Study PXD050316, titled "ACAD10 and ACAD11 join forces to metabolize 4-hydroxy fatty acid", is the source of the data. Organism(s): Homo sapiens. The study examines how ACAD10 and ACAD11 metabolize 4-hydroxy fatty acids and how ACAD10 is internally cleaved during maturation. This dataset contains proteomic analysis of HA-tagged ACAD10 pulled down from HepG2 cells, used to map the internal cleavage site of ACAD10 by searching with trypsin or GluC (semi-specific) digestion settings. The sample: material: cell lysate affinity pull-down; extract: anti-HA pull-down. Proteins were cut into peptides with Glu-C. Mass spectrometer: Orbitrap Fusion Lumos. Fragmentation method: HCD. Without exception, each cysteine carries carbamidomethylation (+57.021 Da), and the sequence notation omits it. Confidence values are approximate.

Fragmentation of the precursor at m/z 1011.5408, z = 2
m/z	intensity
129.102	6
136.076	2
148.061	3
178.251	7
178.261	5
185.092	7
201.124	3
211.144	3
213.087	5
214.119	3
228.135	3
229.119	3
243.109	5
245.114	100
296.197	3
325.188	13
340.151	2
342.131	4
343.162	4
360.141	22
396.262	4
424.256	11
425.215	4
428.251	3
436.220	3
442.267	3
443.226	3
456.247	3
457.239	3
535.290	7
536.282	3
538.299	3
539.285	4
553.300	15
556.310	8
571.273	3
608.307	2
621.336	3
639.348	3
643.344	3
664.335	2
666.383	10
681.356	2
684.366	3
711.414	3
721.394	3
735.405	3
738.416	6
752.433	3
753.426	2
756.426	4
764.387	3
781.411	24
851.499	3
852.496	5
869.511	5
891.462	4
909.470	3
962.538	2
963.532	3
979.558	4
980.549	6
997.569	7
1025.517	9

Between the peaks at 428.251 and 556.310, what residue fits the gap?
The two peaks differ by 128.059; this matches glutamine (Q), residue mass 128.059.

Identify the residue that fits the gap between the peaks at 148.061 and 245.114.
Taking the difference yields 97.053, in agreement with proline (P), residue mass 97.053.

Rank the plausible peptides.
VTINQSLLQPLNVEIDPE (confident)

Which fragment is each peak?
y2 (245.114), y3 (360.141), internal PLNVE (553.300), internal PLN (325.188), internal PLNV (424.256), internal PLNVEI (666.383), y9 (1025.517), b5 (556.310), b9 (997.569), internal DP-CO (185.092), b9-NH3 (980.549), b7-H2O (738.416), internal DP (213.087), b8 (869.511), internal NQ (243.109), internal NVE (343.162), b7 (756.426), b9-H2O (979.558), y3-H2O (342.131), b5-NH3 (539.285), b2 (201.124), y1 (148.061), b8-H2O (851.499), internal VE (229.119), internal NV (214.119), b3-H2O (296.197), internal IN (228.135), b6 (643.344), internal INQS (443.226), internal PL (211.144), b4 (428.251), internal LNVE (456.247), b5-H2O (538.299), internal TINQ (457.239), internal QSLL (442.267)

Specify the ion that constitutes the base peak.
The m/z 245.114 peak is y2, meaning the last 2 residues (PE), charge 1+.